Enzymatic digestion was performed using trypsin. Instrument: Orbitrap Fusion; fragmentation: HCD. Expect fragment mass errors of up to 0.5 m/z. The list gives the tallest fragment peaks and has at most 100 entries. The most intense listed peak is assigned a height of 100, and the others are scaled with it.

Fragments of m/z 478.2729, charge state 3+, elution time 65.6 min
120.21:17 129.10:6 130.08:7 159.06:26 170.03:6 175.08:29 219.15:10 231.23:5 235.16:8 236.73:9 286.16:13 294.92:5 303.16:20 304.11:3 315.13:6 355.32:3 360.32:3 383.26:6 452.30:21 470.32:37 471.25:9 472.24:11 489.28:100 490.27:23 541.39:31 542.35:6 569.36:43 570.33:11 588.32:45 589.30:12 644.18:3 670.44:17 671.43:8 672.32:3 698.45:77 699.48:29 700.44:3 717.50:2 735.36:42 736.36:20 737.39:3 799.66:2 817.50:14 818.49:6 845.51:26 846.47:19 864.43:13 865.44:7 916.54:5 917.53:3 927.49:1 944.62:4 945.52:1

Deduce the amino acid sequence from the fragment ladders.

The neutral mass of the precursor (m/z 478.2729, 3+) is 1431.797 Da.

y series read C-terminus first; origin at water plus a proton (19.018):
y1 175.08: +156.06 = R
y2 303.16: +128.08 = K/Q
y3 489.28: +186.12 = W
y4 588.32: +99.04 = V
y5 735.36: +147.04 = F
y6 864.43: +129.07 = E
How far from the last y ion to MH+? 568.37 = a gap of unknown composition

b ladder from the N-terminus, baseline proton = 1.007:
b? 383.26: +382.25 = a gap of unknown composition
b? 470.32: +87.06 = S
b? 569.36: +99.04 = V
b? 698.45: +129.09 = E
b? 845.51: +147.06 = F
b? 944.62: +99.11 = V
Remaining mass between the last b ion and MH+ - H2O: 470.17 = a gap of unknown composition

These steps get as far as [gap 382.25]SVEFVW(K/Q)R, leaving the gaps open.

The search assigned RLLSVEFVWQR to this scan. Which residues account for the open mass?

RLL accounts for the 382.25 gap (calc. 382.269).
Its calculated mass is 1431.799 Da, and the precursor gives 1431.797.

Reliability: firm, 99%
Explained peaks:
y1 +R	175.08
y2 +Q	303.16
y3 +W	489.28
y4 +V	588.32
y5 +F	735.36
y6 +E	864.43
b3 +RLL	383.26
b4 +S	470.32
b5 +V	569.36
b6 +E	698.45
b7 +F	845.51
b8 +V	944.62
y2-17	286.16
b4-18	452.30
b8-17	927.49
a1	129.10
a3	355.32
imm. F	120.21
imm. W	159.06
y3 isotope	490.27
y4 isotope	589.30
b6 isotope	699.48
y5 isotope	736.36
y6 isotope	865.44